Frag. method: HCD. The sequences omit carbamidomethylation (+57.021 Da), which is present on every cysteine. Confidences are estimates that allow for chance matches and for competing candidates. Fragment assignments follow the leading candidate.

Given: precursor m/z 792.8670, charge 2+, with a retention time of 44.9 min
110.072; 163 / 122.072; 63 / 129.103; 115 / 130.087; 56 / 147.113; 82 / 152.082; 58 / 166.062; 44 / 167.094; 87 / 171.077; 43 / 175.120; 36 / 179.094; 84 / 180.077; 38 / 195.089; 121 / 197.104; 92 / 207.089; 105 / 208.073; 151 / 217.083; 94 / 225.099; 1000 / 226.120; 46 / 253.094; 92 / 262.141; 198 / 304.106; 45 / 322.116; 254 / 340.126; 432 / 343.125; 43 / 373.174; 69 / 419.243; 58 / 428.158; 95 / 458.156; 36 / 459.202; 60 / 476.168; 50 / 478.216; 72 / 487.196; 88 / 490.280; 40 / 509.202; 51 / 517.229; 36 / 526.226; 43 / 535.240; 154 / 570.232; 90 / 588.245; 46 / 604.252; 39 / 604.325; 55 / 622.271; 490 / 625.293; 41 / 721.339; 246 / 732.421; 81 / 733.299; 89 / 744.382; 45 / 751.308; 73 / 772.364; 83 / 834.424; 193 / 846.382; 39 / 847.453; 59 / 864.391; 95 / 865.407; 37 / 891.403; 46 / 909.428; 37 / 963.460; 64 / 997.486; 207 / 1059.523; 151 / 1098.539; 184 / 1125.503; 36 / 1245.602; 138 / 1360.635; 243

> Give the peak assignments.
y1: 147.113
y2: 262.141
y4: 478.216
y5: 535.240
y6: 622.271
y7: 721.339
y8: 834.424
y9: 997.486
y10: 1098.539
y11: 1245.602
y12: 1360.635
b2: 225.099
b3: 340.126
b4: 487.196
b5: 588.245
b6: 751.308
b7: 864.391
b8: 963.460
y1-H2O: 129.103
y1-NH3: 130.087
y3-H2O: 373.174
y5-H2O: 517.229
b2-H2O: 207.089
b3-H2O: 322.116
b5-H2O: 570.232
b6-H2O: 733.299
b7-H2O: 846.382
a2: 197.104
a4: 459.202
int(SE): 217.083
int(HD): 253.094
H immonium: 110.072

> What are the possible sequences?
SHDFTYLVSGSEDK
Confidence: confident

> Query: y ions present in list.
y1, y2, y4, y5, y6, y7, y8, y9, y10, y11 and y12.

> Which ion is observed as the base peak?
m/z 225.099 is due to b2, that is, the first 2 residues (SH), charge 1+.

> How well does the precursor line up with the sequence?
A theoretical m/z of 792.8625 puts the error at +5.7 ppm.